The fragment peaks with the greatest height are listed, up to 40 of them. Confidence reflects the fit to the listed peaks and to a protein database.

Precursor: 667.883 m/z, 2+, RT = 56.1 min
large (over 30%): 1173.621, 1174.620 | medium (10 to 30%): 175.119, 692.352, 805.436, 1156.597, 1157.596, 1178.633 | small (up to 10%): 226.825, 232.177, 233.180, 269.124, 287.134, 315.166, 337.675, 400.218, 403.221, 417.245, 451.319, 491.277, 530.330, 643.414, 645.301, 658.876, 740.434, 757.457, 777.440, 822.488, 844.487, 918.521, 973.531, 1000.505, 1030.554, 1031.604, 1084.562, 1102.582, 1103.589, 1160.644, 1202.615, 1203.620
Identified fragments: 175.119 [y1 +R]; 417.245 [y3 +LE]; 530.330 [y4 +L]; 643.414 [y5 +I]; 757.457 [y6 +N]; 844.487 [y7 +S]; 973.531 [y8 +E]; 491.277 [b2 +(tmtpro)-GE]; 692.352 [b4 +SN]; 805.436 [b5 +I]; 918.521 [b6 +L]; 1031.604 [b7 +L]; 1160.644 [b8 +E]; 287.134 [y2-NH3]; 400.218 [y3-NH3]; 740.434 [y6-NH3]; 777.440 [a5]; 658.876 [p-H2O++]; 315.166 [int. SNI]
Best match: (tmtpro)-GESNILLER
ID confidence: 0.99
Elemental formula: C51[13C]7H100N14[15N]2O19; Cleavages seen: 8 of 8; Order taken from the database: none

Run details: For digestion, trypsin was used. For these measurements the instrument was Orbitrap Fusion Lumos.